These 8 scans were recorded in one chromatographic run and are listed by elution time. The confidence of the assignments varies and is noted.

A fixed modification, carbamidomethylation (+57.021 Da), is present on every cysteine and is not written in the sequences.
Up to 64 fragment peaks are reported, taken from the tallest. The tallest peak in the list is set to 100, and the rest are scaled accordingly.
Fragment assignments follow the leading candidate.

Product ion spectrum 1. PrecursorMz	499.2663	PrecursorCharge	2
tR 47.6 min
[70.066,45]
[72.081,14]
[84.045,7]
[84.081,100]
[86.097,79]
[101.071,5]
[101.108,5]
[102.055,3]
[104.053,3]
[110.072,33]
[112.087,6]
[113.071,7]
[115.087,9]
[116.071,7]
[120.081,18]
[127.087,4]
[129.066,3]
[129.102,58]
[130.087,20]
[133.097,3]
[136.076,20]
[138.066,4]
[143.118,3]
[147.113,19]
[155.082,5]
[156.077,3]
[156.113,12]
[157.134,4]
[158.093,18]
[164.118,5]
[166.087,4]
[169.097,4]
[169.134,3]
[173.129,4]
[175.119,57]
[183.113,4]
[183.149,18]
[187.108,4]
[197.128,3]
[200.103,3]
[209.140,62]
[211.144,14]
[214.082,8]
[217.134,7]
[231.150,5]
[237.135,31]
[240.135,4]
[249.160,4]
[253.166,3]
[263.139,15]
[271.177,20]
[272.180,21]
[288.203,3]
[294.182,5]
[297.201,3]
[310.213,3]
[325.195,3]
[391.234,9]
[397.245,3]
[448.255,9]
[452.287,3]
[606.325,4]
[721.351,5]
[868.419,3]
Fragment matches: [(84.08, "imm. K-17"), (129.10, "y1-18"), (70.07, "imm. P"), (130.09, "y1-17"), (147.11, "y1"), (120.08, "imm. F"), (391.23, "y3"), (448.26, "y4"), (294.18, "y2"), (721.35, "y7"), (101.11, "a1"), (606.33, "y6"), (868.42, "y8")]
Best match: KFDGTGPFK at M+1 (confidence 90%)
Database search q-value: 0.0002

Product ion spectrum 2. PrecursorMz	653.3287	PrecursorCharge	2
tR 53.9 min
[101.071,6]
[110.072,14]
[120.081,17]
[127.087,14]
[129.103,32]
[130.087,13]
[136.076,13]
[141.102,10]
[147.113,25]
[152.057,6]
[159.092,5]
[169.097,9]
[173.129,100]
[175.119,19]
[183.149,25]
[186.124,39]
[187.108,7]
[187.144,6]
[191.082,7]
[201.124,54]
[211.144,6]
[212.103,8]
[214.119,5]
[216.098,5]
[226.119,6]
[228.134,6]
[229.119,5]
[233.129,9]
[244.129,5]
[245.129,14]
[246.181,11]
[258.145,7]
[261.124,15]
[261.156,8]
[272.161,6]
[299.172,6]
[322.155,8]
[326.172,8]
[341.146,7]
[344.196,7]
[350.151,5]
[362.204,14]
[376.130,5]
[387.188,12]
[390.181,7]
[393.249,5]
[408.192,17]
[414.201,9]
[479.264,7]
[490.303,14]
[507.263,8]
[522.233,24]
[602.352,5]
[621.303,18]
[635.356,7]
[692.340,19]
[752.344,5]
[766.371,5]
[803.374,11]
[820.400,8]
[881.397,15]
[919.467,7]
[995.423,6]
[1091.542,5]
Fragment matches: [(173.13, "a2"), (201.12, "b2"), (129.10, "y1-18"), (147.11, "y1"), (522.23, "y4"), (692.34, "y6"), (621.30, "y5"), (362.20, "y3"), (130.09, "y1-17"), (387.19, "b4"), (803.37, "y7-17"), (414.20, "ADVQ internal"), (820.40, "y7"), (258.15, "y2-17"), (344.20, "y3-18"), (919.47, "y8"), (299.17, "VQA internal"), (272.16, "b3"), (101.07, "imm. Q"), (228.13, "VQ internal"), (376.13, "CSQ internal"), (216.10, "SQ internal")]
Best match: SLADVQAVCSQK (confidence 99%)
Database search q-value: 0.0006

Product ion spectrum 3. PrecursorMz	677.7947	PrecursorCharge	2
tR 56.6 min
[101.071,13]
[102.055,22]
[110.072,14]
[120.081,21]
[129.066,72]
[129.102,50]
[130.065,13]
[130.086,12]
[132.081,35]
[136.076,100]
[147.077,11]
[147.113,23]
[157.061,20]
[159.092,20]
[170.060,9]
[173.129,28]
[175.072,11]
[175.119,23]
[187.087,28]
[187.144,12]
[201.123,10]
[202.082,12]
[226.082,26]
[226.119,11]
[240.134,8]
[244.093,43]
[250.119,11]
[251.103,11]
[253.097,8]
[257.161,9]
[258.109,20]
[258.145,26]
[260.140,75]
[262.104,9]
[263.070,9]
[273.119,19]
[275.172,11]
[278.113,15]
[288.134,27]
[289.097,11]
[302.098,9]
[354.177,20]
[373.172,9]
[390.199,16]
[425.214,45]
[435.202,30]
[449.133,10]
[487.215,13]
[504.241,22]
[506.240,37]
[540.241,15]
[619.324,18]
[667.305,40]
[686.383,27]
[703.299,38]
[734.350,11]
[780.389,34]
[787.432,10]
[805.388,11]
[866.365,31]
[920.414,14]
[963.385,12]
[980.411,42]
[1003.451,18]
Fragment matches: [(136.08, "imm. Y"), (425.21, "y3"), (244.09, "b3-18"), (980.41, "y7"), (703.30, "y5"), (866.37, "y6"), (175.12, "y1"), (157.06, "b2-18"), (540.24, "y4"), (963.39, "y7-17"), (147.08, "a2"), (175.07, "b2"), (262.10, "b3")]
Best match: SSSINYYDSYR (confidence 90%)
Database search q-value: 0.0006

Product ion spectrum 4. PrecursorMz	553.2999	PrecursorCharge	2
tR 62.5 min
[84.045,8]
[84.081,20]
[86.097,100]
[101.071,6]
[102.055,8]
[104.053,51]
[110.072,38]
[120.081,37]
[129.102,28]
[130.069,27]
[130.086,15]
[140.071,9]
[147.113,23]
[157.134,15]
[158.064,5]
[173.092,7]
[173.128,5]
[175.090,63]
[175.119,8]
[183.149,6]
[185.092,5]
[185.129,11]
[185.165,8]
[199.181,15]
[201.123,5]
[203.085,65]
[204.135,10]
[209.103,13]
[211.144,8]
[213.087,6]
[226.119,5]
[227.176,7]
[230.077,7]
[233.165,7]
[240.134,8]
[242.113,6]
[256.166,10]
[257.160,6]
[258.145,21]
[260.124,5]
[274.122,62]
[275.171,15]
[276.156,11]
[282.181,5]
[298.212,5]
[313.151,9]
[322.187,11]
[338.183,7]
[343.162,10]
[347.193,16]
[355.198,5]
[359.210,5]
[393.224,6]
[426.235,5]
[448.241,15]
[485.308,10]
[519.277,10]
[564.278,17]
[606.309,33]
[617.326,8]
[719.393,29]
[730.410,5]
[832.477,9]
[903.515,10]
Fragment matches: [(86.10, "imm. L/I"), (203.09, "b2"), (175.09, "a2"), (274.12, "b3"), (104.05, "imm. M"), (606.31, "y6"), (719.39, "y7"), (129.10, "y1-18"), (147.11, "y1"), (258.15, "y2-18"), (84.08, "imm. K-17"), (347.19, "y3"), (448.24, "y4"), (199.18, "LL-28 internal"), (157.13, "AL-28 internal"), (130.09, "y1-17"), (276.16, "y2"), (185.13, "AL internal"), (519.28, "y5"), (256.17, "AAL internal"), (903.52, "y9"), (832.48, "y8"), (102.06, "imm. E"), (84.05, "imm. E-18"), (173.09, "AT internal"), (227.18, "LL internal"), (242.11, "SAT-18 internal"), (260.12, "SAT internal"), (201.12, "LS internal"), (173.13, "LS-28 internal"), (298.21, "ALL internal")]
Best match: MAALLSATAEK (confidence 99%)
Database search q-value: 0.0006

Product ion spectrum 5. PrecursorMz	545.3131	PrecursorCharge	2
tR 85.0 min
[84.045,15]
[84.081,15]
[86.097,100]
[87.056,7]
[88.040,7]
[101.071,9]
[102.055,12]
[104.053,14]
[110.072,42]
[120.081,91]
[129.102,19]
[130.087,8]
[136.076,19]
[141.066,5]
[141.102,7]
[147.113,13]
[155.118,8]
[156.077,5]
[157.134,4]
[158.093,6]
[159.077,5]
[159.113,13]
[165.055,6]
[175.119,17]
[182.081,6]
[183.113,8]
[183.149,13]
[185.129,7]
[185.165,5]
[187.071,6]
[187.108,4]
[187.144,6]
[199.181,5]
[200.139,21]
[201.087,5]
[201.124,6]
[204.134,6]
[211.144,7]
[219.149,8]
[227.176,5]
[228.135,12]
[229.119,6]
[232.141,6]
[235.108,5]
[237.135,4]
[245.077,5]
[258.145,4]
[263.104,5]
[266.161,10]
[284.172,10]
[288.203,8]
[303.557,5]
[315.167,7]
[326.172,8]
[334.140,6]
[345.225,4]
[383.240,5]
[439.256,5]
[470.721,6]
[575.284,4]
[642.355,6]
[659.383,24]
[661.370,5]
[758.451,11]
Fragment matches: [(86.10, "imm. L/I"), (175.12, "y1"), (84.05, "imm. E-18"), (104.05, "imm. M"), (159.11, "a2"), (102.06, "imm. E"), (101.07, "imm. Q"), (288.20, "y2"), (315.17, "b3"), (158.09, "y1-17"), (661.37, "y5"), (187.11, "b2")]
Best match: SVQLIMEIR at M+1 (confidence 55%)

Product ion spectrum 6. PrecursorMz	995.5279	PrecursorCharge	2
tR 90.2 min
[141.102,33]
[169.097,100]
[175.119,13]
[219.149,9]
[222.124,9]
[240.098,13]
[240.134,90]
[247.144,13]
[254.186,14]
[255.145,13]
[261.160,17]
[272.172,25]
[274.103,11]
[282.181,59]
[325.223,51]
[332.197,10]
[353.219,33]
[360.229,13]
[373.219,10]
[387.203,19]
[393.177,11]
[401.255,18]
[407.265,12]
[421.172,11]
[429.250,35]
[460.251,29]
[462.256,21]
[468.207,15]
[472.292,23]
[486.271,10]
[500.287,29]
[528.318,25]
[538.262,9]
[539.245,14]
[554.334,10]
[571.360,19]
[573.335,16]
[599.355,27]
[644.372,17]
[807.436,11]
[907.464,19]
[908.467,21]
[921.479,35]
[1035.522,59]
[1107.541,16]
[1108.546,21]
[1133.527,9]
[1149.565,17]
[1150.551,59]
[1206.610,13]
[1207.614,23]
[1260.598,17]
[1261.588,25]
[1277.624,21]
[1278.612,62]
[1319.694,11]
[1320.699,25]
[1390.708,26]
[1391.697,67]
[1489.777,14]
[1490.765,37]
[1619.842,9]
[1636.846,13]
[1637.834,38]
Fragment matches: [(169.10, "b2"), (240.13, "b3"), (1391.70, "y12"), (1278.61, "y11"), (282.18, "PAI internal"), (1150.55, "y10"), (1035.52, "y9"), (325.22, "a4"), (1637.83, "y14"), (1490.77, "y13"), (921.48, "y8"), (429.25, "PAIF internal"), (353.22, "b4"), (141.10, "a2"), (460.25, "y4"), (500.29, "b5"), (599.36, "b6"), (1261.59, "y11-17"), (528.32, "PAIFV internal"), (272.17, "y2"), (472.29, "a5"), (571.36, "a6"), (644.37, "y6"), (261.16, "IF internal"), (1260.60, "y11-18"), (573.34, "y5"), (175.12, "y1"), (360.23, "IFV internal"), (247.14, "FV internal"), (255.15, "y2-17"), (807.44, "y7"), (332.20, "AIF internal"), (373.22, "y3"), (1133.53, "y10-17"), (222.12, "b3-18"), (219.15, "FV-28 internal")]
Best match: APAIFVIQN(+0.98)NNYAISTPR (confidence 95%)
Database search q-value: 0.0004

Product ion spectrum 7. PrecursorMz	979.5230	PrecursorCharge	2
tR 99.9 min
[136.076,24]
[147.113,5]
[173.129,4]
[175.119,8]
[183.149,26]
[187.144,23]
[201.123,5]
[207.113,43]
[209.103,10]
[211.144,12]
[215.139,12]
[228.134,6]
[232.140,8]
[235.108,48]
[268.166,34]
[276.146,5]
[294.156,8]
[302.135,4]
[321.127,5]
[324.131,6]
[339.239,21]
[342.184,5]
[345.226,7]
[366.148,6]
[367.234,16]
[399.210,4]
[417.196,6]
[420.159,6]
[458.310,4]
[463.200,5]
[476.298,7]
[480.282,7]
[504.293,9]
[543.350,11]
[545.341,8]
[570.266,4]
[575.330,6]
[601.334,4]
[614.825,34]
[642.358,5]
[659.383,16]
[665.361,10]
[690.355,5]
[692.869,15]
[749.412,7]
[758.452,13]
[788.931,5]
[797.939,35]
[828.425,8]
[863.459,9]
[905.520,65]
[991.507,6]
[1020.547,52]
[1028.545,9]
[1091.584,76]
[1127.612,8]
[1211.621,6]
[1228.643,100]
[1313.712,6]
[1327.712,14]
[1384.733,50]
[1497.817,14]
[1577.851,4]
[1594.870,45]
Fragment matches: [(136.08, "imm. Y"), (187.14, "a2"), (215.14, "b2"), (665.36, "y6"), (1028.55, "y9"), (828.43, "y7"), (1127.61, "y10"), (480.28, "y4"), (1313.71, "y12"), (417.20, "b4"), (147.11, "y1")]
Best match: TISDVQSVVSLYGQSFVK at M+1 (confidence 75%)

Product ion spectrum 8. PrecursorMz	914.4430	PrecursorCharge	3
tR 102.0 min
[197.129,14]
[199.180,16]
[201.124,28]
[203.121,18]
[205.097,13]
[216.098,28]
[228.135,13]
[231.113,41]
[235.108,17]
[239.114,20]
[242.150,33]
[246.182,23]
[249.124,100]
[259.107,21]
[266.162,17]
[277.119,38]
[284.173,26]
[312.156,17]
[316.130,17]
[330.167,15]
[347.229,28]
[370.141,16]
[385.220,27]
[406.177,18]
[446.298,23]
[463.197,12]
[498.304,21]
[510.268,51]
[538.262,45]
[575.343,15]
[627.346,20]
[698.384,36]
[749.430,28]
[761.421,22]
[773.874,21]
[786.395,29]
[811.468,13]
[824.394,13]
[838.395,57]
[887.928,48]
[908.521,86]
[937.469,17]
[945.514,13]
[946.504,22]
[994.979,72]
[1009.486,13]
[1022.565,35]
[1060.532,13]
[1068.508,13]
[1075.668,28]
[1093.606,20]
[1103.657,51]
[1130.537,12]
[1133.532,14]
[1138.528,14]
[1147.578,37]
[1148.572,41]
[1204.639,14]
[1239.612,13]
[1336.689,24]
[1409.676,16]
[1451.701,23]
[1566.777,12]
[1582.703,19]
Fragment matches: [(249.12, "a2"), (908.52, "y8"), (277.12, "b2"), (698.38, "y6"), (1022.57, "y9"), (385.22, "y3"), (284.17, "y2"), (1336.69, "y12"), (498.30, "y4"), (259.11, "b2-18"), (627.35, "y5"), (1093.61, "y10"), (406.18, "b3-18"), (266.16, "y2-18"), (1204.64, "y11-17"), (811.47, "y7"), (463.20, "b4-18")]
Best match: EFFGSSQLSQFM(+15.99)DQANPLAELTHK (confidence 80%) or EFFGSSQLSQFM(+15.99)NQANPLAELTHK at M+1 (confidence 5%)
The evidence is split between these peptides.

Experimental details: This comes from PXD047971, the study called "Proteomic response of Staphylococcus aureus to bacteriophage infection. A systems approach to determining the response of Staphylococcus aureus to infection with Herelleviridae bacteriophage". The specimen is from Staphylococcus aureus. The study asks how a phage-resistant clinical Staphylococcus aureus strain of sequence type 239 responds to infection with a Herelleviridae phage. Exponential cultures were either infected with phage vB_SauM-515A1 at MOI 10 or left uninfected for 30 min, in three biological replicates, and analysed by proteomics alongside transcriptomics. Sample details: strain: SA191REV (sequence type 239); material: cells; medium: LB. Peptides were generated by digestion with trypsin. What were the spectra measured on? Q Exactive HF.